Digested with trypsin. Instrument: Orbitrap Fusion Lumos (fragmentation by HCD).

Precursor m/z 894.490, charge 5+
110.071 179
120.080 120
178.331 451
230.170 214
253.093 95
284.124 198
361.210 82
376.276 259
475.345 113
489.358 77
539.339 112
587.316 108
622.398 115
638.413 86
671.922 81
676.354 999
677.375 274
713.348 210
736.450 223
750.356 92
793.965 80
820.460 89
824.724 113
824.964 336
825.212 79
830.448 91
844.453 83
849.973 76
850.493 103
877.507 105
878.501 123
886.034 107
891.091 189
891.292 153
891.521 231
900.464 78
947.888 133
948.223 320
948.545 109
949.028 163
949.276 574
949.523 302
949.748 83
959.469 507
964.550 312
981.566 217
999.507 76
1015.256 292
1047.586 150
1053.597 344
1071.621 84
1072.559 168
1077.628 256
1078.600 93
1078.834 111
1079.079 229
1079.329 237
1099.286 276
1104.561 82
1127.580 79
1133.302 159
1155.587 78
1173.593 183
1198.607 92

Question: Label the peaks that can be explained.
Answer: 376.28 [y1], 539.34 [y2], 638.41 [y3], 622.40 [y6++], 671.92 [y7++], 736.45 [y8++], 793.97 [y9++], 850.49 [y10++], 886.03 [y11++], 1071.62 [y14++], 947.89 [y19+++], 981.57 [y20+++], 1015.26 [y21+++], 1053.60 [y22+++], 1099.29 [y23+++], 361.21 [b1], 676.35 [b4], 844.45 [b6], 959.47 [b7], 1072.56 [b8], 1173.59 [b9], 713.35 [b11++], 877.51 [y11-NH3++], 1155.59 [b9-H2O], 891.09 [precursor-NH3^5], 253.09 [internal HD], 284.12 [internal DPA], 110.07 [immonium H], 120.08 [immonium F], 230.17 [cleaved tag], 891.29 [precursor-NH3^5 isotope], 948.22 [y19+++ isotope]

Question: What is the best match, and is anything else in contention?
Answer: [+229.1629]-MSLDPADLTHDTTGLTAK[+229.1629]ELEALDEVFTK[+229.1629]VYK[+229.1629]
Match confidence: confident, 99%
Other possibilities: none found

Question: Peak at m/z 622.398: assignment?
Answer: m/z 622.398: y6++, the last 6 residues (FTKVYK), charge 2+.

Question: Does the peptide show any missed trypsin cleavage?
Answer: The enzyme failed to cut after K18 and K29, giving a count of 2.

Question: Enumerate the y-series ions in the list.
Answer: y1, y2, y3, y6, y7, y8, y9, y10, y11, y14, y19, y20, y21, y22 and y23.

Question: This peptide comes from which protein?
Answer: Neudesin (NENF, Q9UMX5), residues 103 to 134.